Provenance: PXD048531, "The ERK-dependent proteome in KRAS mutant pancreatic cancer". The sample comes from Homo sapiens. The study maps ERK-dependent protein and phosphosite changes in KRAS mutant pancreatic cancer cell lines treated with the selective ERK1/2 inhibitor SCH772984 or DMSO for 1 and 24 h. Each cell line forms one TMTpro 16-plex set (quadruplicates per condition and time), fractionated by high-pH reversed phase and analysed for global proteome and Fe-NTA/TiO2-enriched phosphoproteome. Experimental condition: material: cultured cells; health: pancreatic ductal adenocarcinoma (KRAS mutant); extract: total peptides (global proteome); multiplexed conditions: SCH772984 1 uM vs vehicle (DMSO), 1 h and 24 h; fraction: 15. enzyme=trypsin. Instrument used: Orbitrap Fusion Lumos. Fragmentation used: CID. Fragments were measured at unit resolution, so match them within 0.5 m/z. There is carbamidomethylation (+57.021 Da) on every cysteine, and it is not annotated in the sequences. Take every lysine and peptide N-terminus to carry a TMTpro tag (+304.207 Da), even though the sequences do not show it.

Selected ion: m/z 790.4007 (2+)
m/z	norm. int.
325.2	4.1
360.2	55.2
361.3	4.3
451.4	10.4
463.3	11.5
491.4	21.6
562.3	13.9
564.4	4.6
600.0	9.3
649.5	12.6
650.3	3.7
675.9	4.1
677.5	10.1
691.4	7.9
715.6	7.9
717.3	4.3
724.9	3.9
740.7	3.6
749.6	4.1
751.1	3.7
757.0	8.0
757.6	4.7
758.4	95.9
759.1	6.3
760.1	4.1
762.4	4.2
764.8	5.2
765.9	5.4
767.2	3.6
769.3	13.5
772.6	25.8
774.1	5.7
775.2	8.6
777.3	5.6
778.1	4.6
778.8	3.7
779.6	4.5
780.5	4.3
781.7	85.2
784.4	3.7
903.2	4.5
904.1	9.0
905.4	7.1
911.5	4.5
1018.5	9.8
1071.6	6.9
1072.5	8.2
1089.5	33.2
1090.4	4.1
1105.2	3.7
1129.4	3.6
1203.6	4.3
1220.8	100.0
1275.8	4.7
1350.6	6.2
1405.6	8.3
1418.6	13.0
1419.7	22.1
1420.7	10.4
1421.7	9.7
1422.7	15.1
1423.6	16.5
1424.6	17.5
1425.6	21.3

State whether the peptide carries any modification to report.
Modifications to report: none.

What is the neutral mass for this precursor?
The value is 1578.787 Da, the product of (m/z − 1.00728) and 2.

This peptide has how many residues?
The peptide is 10 residues long.

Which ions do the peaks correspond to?
360.2,y3
361.3,y3 iso1
463.3,a1
491.4,b1
562.3,y5
649.5,a2
677.5,b2
781.7,parent-H2O++
905.4,b4
1018.5,b5
1071.6,y9-H2O
1072.5,y9-NH3
1089.5,y9
1090.4,y9 iso1
1203.6,b7-NH3
1220.8,b7
1405.6,b9

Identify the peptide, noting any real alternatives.
WWNNLSDGQR
Confidence in the match: confident